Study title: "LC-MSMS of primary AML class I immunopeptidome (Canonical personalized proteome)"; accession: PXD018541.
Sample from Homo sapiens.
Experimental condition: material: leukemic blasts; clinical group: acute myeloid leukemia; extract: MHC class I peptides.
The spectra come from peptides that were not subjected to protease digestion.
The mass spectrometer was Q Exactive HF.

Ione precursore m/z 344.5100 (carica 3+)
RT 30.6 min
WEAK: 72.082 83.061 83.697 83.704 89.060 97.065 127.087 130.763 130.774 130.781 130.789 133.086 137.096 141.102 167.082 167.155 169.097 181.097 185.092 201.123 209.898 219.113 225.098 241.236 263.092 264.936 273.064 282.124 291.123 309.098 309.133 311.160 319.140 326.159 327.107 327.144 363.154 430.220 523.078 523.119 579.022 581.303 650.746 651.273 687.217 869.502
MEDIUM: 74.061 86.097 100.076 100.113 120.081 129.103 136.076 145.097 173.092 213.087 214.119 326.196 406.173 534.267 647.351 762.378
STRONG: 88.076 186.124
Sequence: ATPDIKSHY - firm, 99%
Calculated monoisotopic mass: 1030.5084 Da; Share of listed intensity explained: 21%; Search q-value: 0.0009; Protein: Calcium and integrin-binding protein 1 (CIB1, Q99828); Residues: 102-110; Protein's organism: Homo sapiens; Precursor neutral mass: 1030.508 Da; Residues the ladder does not order: A1-T2, H8-Y9
Explained peaks:
74.061,imm. T
86.097,imm. L/I
136.076,imm. Y
145.097,a2
173.092,b2
319.140,y2
406.173,y3
430.220,y7++
534.267,y4
647.351,y5
762.378,y6